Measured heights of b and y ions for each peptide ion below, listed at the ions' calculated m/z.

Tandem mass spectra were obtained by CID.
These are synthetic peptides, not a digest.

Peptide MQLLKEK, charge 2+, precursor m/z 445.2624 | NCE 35
-----
147.113 7 <y1>
260.106 46 <b2>
276.155 5 <y2>
372.210 3 <b6++>
373.190 23 <b3>
379.742 11 <y6++>
404.250 12 <y3>
486.274 5 <b4>
517.334 24 <y4>
614.369 3 <b5>
630.419 100 <y5>
743.412 11 <b6>
758.477 14 <y6>
-----

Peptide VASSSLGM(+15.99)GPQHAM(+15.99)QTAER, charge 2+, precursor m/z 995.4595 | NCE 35
-----
476.246 25 <y4>
621.288 25 <y11++>
723.317 25 <y13++>
751.340 50 <y6>
757.840 50 <b15++>
822.377 50 <y7>
866.891 50 <y16++>
910.407 50 <y17++>
945.925 50 <y18++>
959.436 100 <y8>
1168.542 50 <b12>
1184.548 50 <y10>
1239.579 50 <b13>
1241.569 100 <y11>
1445.626 25 <y13>
-----

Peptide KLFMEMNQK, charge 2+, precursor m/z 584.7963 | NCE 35
-----
242.186 9 <b2>
260.651 2 <b4++>
275.171 2 <y2>
389.255 15 <b3>
390.693 3 <b6++>
447.714 2 <b7++>
464.207 1 <y7++>
511.744 4 <b8++>
520.295 39 <b4>
649.338 35 <b5>
780.338 51 <y6>
894.421 9 <b7>
927.406 100 <y7>
1022.480 17 <b8>
1040.490 64 <y8>
-----

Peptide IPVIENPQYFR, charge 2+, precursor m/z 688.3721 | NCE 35
-----
211.144 4 <b2>
310.213 16 <b3>
322.187 4 <y2>
355.685 2 <y5++>
423.297 7 <b4>
485.251 5 <y3>
533.769 3 <y8++>
552.339 12 <b5>
583.304 4 <y9++>
613.309 3 <y4>
631.830 100 <y10++>
666.382 18 <b6>
710.362 35 <y5>
824.405 32 <y6>
891.493 3 <b8>
953.448 35 <y7>
1054.557 1 <b9>
1066.532 32 <y8>
1165.600 17 <y9>
-----

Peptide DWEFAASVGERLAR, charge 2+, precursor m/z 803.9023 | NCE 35
-----
302.114 3 <b2>
359.240 3 <y3>
431.156 3 <b3>
515.341 7 <y4>
578.225 1 <b4>
588.828 20 <y11++>
644.384 2 <y5>
649.262 2 <b5>
653.349 5 <y12++>
701.405 3 <y6>
720.299 2 <b6>
746.389 100 <y13++>
887.506 2 <y8>
958.543 2 <y9>
1248.564 1 <b11>
1361.648 1 <b12>
1432.686 5 <b13>
-----

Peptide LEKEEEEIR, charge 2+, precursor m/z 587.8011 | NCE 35
-----
175.119 3 <y1>
243.134 5 <b2>
288.203 25 <y2>
371.229 4 <b3>
417.246 8 <y3>
466.738 100 <y7++>
500.271 14 <b4>
531.259 16 <y8++>
546.288 12 <y4>
629.314 5 <b5>
675.331 26 <y5>
758.357 6 <b6>
804.373 53 <y6>
887.399 15 <b7>
932.468 32 <y7>
1000.483 4 <b8>
-----

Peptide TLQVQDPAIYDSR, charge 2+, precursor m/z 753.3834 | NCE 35
-----
215.139 2 <b2>
262.151 13 <y2>
343.198 26 <b3>
377.178 12 <y3>
442.266 30 <b4>
532.754 2 <y9++>
540.241 82 <y4>
570.325 21 <b5>
646.318 100 <y11++>
653.325 9 <y5>
685.352 45 <b6>
702.859 5 <y12++>
724.362 5 <y6>
821.415 100 <y7>
853.441 6 <b8>
936.442 96 <y8>
966.525 51 <b9>
1064.501 94 <y9>
1129.589 14 <b10>
1163.569 61 <y10>
1244.616 9 <b11>
1291.628 8 <y11>
1331.648 2 <b12>
-----

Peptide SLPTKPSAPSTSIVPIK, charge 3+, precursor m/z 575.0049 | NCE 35
-----
201.123 5 <b2>
357.250 2 <y3>
456.318 2 <y4>
471.287 9 <y9++>
569.402 4 <y5>
656.434 4 <y6>
683.882 4 <b14++>
761.946 100 <y15++>
782.441 4 <b8>
-----

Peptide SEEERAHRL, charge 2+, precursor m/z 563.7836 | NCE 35
-----
217.082 7 <b2>
288.203 6 <y2>
326.704 45 <y5++>
346.124 2 <b3>
391.225 100 <y6++>
420.186 6 <b7++>
425.262 13 <y3>
455.746 81 <y7++>
475.167 3 <b4>
496.299 21 <y4>
498.236 55 <b8++>
520.268 5 <y8++>
631.268 11 <b5>
702.305 7 <b6>
839.364 21 <b7>
-----

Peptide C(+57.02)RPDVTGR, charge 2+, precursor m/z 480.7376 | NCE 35
-----
175.119 13 <y1>
232.140 6 <y2>
322.672 35 <y6++>
333.188 19 <y3>
400.722 52 <y7++>
432.257 23 <y4>
529.219 19 <b4>
547.283 6 <y5>
628.287 29 <b5>
644.336 100 <y6>
729.335 26 <b6>
786.356 35 <b7>
-----